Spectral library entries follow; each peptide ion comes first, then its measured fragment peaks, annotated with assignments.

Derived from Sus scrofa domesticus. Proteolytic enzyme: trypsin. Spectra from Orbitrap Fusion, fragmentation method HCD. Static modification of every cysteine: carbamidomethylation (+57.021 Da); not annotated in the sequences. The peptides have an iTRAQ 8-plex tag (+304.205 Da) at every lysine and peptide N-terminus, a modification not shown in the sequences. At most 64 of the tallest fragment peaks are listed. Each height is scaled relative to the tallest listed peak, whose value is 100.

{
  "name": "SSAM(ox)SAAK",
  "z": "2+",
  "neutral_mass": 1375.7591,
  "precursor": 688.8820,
  "mzs": [139.0868, 141.0937, 143.1015, 145.0999, 145.1098, 147.1100, 149.1166, 157.0970, 159.1040, 161.1108, 163.1113, 173.4583, 188.1106, 201.1812, 203.1836, 205.1905, 219.1911, 221.1943, 223.2009, 305.2084, 362.2283, 374.2301, 392.2406, 451.3191, 452.3164, 461.2643, 479.2729, 522.3527, 532.2984, 550.3130, 593.3907, 633.3431, 644.3718, 647.8783, 656.3821, 656.8832, 660.4260, 666.3748, 680.4217, 697.3464, 702.3702, 720.3726, 763.4444, 773.4046, 791.4161, 834.4897, 855.4152, 862.4557, 880.4678, 921.5283, 926.4614, 982.5298, 990.5479, 1008.5574, 1071.6140, 1072.5472, 1073.5703, 1091.5612, 1092.5636, 1094.5754, 1151.6611, 1166.6510, 1168.6532, 1170.6581],
  "intensities": [11, 23, 26, 8, 13, 28, 18, 8, 17, 9, 8, 24, 6, 49, 75, 33, 34, 41, 21, 24, 8, 24, 32, 35, 8, 10, 15, 17, 10, 25, 17, 16, 11, 12, 16, 100, 6, 6, 16, 9, 11, 9, 12, 6, 17, 7, 6, 15, 9, 13, 6, 7, 11, 85, 11, 23, 12, 6, 10, 10, 6, 12, 9, 6],
  "label": ["", "", "", "", "", "", "", "", "", "", "", "", "", "", "", "", "", "", "", "", "", "", "b1+", "y1+", "", "b2-H2O+", "b2+", "y2+", "b3-H2O+", "b3+", "y3+", "", "", "", "", "prec-CH4SO++", "", "", "y4+", "b4+", "", "", "", "", "b6-CH4SO+", "y6-CH4SO+", "b6+", "b7-CH4SO+", "", "y7-CH4SO+", "b7+", "", "", "", "", "", "", "", "", "", "", "", "", ""]
}
Estimated confidence: confident, 99%

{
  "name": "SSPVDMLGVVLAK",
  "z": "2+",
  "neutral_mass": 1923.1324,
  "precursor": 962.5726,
  "mzs": [110.0712, 127.0864, 129.1022, 131.0895, 133.0901, 136.0759, 139.0865, 141.0938, 143.1012, 145.0993, 145.1095, 147.1100, 149.1164, 157.0970, 158.0809, 159.1040, 160.0880, 161.1106, 163.1110, 169.1338, 173.4692, 175.1195, 197.1290, 201.1797, 203.1840, 205.1904, 219.1938, 221.1944, 223.2009, 227.1022, 230.1143, 248.1519, 250.1510, 253.0791, 305.2076, 312.1555, 342.1292, 374.2308, 392.2415, 404.2744, 419.2494, 451.3151, 461.2619, 479.2723, 519.2870, 522.3514, 567.3394, 580.3565, 582.3117, 635.4351, 669.3735, 790.4232, 813.4216, 830.4418, 831.4373, 896.5029, 921.4573, 949.0269, 1021.5199, 1034.5415, 1091.5603, 1143.6472, 1190.6290, 1289.7103],
  "intensities": [21, 15, 15, 19, 16, 35, 30, 58, 53, 14, 18, 52, 26, 25, 25, 33, 19, 17, 23, 26, 40, 25, 35, 72, 94, 45, 38, 53, 29, 18, 19, 22, 27, 15, 50, 27, 48, 28, 30, 43, 37, 100, 18, 38, 35, 46, 16, 16, 22, 21, 14, 50, 16, 34, 41, 18, 28, 16, 14, 21, 39, 21, 26, 23],
  "label": ["", "", "", "", "", "", "", "", "", "", "", "", "", "", "", "", "", "", "", "", "", "", "", "", "", "", "", "", "", "", "", "", "", "", "whole tag", "int PVD", "", "", "b1+", "", "", "y1+", "b2-H2O+", "b2+", "", "y2+", "", "", "", "y3+", "", "b5+", "", "", "", "", "b6+", "", "", "b7+", "b8+", "", "b9+", ""]
}
Estimated confidence: confident, 99%